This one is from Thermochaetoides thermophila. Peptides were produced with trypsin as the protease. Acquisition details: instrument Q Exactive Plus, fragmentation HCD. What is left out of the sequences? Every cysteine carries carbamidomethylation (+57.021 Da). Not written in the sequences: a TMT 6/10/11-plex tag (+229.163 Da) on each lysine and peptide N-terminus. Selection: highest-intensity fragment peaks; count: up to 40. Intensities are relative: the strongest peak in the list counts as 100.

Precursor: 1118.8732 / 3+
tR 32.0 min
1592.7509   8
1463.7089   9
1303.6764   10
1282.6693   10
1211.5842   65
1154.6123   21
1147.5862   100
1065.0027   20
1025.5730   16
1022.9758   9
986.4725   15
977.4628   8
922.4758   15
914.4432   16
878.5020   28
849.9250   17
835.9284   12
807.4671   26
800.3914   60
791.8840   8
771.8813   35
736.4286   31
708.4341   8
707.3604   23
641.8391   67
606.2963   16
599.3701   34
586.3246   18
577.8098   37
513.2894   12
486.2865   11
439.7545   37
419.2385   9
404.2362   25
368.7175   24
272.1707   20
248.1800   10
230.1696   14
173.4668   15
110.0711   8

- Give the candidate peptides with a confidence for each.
  ANALHAAFEQMEGVECGVPQGSM(+15.99)YLFPR, probability 90%

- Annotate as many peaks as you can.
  [(272.1707, "y2"), (419.2385, "y3"), (986.4725, "y8"), (1211.5842, "y10"), (606.2963, "y10²⁺"), (486.2865, "b3"), (599.3701, "b4"), (736.4286, "b5"), (368.7175, "b5²⁺"), (807.4671, "b6"), (404.2362, "b6²⁺"), (878.5020, "b7"), (439.7545, "b7²⁺"), (1025.5730, "b8"), (513.2894, "b8²⁺"), (1154.6123, "b9"), (577.8098, "b9²⁺"), (1282.6693, "b10"), (641.8391, "b10²⁺"), (707.3604, "b11²⁺"), (771.8813, "b12²⁺"), (800.3914, "b13²⁺"), (849.9250, "b14²⁺"), (914.4432, "b15²⁺"), (1022.9758, "b17²⁺"), (922.4758, "y8-CH4SO"), (1147.5862, "y10-CH4SO"), (1303.6764, "y12-CH4SO"), (1463.7089, "y13-CH4SO"), (1592.7509, "y14-CH4SO"), (791.8840, "b13-NH3²⁺"), (708.4341, "a5"), (110.0711, "immonium H"), (230.1696, "tag ion")]

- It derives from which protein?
  Glutamate pyruvate transaminase (CTHT_0044020, G0S8Z8, Chaetomium thermophilum), residues 384 to 411.